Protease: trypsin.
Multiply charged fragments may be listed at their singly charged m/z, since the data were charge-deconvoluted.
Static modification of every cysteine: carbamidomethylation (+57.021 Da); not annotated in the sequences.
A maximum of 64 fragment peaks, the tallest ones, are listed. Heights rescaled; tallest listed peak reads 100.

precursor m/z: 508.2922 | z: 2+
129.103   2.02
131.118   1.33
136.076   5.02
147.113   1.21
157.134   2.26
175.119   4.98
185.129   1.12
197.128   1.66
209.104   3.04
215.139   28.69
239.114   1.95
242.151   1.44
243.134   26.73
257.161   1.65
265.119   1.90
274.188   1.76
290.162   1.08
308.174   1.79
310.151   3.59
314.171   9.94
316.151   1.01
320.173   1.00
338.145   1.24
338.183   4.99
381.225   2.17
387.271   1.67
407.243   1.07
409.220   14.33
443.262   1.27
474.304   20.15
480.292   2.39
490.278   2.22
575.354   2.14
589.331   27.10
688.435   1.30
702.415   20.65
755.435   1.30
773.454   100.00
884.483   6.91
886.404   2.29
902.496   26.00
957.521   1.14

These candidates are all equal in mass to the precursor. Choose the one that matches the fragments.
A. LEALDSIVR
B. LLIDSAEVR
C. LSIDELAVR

LEALDSIVR (A). Compare the matched b and y ions: 10 for A, 3 for B and 3 for C.

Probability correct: 99%
Labelled peaks:
* 157.13 = internal AL-28
* 175.12 = y1
* 185.13 = internal AL
* 215.14 = a2
* 243.13 = b2
* 257.16 = y2-17
* 274.19 = y2
* 314.17 = b3
* 316.15 = internal LDS
* 387.27 = y3
* 474.30 = y4
* 589.33 = y5
* 702.42 = y6
* 755.44 = y7-18
* 773.45 = y7
* 884.48 = y8-18
* 902.50 = y8